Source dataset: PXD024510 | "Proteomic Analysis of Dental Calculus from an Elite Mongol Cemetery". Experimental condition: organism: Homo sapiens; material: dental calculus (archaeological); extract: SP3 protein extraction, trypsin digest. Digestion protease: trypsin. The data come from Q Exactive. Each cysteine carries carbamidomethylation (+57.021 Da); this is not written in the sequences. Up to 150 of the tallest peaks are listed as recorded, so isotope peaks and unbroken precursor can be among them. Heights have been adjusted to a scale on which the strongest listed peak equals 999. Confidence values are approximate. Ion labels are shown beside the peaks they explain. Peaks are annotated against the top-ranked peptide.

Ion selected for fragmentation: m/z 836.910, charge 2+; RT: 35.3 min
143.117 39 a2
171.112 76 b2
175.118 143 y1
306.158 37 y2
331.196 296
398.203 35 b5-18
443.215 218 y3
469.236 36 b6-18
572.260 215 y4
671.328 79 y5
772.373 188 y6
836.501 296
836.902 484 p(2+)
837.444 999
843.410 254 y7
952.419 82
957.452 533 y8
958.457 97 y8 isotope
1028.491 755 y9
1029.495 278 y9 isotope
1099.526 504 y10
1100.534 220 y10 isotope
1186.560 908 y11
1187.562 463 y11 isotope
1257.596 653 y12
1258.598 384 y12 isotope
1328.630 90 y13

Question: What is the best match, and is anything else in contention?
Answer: GLSSAASAANATVEHMR (confidence 0.99)